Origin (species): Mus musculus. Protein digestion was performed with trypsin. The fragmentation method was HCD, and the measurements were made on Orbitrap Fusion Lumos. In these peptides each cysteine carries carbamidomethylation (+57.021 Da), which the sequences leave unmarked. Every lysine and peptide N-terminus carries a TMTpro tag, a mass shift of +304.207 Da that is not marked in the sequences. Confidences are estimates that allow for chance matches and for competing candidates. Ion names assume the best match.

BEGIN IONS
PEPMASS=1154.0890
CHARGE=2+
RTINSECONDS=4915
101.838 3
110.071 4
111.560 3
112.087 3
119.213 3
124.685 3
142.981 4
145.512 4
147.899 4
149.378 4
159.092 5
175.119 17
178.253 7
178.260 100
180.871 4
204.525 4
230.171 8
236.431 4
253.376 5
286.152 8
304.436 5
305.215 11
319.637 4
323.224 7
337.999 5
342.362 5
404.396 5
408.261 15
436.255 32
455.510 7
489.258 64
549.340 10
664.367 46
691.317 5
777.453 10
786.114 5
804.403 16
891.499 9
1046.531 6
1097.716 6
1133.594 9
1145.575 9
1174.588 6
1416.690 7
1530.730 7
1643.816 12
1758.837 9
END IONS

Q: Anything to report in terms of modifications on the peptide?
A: No, none.

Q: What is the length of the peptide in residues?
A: Residues: 16.

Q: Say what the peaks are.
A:
489.26  y3
664.37  b3
436.26  b1
175.12  y1
804.40  y6
408.26  a1
1643.82  y13
305.22  intact tag
777.45  b4
549.34  b2
1145.58  p-17(2+)
1758.84  y14
1133.59  b7
891.50  b5
286.15  y2-17
1416.69  y11
1530.73  y12
1046.53  y8
1174.59  y9
691.32  y5
159.09  W immonium
112.09  R-17 immonium

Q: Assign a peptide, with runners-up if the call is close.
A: {"MLDINNQQLELSDWQR": "99%"}

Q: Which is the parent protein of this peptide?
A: Agrin (Agrn, A2ASQ1), residues 1404 to 1419.

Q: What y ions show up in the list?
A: y1, y3, y5, y6, y8, y9, y11, y12, y13 and y14.